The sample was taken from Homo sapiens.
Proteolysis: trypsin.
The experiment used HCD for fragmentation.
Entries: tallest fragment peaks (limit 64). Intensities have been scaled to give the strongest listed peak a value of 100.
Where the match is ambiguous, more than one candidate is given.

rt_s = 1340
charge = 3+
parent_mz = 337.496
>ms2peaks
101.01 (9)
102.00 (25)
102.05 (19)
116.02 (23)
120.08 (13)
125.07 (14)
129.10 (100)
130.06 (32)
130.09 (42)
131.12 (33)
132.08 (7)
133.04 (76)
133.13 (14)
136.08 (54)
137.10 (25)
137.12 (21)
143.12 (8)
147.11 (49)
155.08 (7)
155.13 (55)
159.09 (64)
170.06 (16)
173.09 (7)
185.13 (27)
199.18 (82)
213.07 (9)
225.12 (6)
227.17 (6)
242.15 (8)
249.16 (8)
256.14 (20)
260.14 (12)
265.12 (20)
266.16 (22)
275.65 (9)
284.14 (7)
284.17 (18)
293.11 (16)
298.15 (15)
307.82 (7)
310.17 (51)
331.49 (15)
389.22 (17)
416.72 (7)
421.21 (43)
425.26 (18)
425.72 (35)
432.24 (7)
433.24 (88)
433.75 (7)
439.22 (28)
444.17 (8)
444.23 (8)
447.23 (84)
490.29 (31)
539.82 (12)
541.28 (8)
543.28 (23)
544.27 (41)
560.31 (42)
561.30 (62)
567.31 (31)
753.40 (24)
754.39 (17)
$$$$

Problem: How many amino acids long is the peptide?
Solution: Residue count: 7.

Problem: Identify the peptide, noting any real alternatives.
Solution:
1) C[Carbamidomethyl]PWKEYK 0.99

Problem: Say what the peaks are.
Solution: y1-H2O 129.10 | a1 133.04 | Imm-W 159.09 | Imm-Y 136.08 | y2 310.17 | y1 147.11 | y3-H2O 421.21 | y1-NH3 130.09 | y6^2 425.72 | y4 567.31 | y3 439.22 | Imm-E 102.05 | precursor-H2O^3 331.49 | y4-NH3^2 275.65 | b3 444.17 | internal PWKE 541.28 | internal WKE 444.23 | y6-H2O^2 416.72

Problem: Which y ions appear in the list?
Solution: y1, y2, y3, y4 and y6.